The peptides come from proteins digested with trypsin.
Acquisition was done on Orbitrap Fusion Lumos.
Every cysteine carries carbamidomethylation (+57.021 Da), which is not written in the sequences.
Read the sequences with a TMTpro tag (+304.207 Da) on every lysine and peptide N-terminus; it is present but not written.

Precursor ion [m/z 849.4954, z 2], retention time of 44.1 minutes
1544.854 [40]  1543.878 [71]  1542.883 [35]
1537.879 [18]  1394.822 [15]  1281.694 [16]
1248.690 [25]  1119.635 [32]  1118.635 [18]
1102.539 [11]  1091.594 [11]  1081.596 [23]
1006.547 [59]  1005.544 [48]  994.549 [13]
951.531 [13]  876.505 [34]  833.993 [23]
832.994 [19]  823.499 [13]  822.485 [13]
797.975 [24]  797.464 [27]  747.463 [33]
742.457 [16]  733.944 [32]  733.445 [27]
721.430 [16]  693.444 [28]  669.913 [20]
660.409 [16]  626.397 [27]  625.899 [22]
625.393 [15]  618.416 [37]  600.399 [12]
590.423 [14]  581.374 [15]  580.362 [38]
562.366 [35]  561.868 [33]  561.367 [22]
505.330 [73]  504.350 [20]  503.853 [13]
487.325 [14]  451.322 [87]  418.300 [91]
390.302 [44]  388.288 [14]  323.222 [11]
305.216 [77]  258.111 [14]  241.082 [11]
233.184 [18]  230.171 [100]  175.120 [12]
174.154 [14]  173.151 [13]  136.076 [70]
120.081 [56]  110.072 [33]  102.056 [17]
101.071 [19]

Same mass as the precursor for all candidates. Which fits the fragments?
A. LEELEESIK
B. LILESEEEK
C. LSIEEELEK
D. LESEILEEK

C.

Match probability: 99%
Peak labels: 418.300 b1, 451.322 y1, 305.216 cleaved tag, 505.330 b2, 1006.547 b6 13C, 1005.544 b6, 390.302 a1, 580.362 y2, 618.416 b3, 876.505 b5, 747.463 b4, 693.444 y3, 1118.635 b7, 102.056 imm E, 590.423 a3, 487.325 b2-H2O, 822.485 y4, 951.531 y5, 600.399 b3-H2O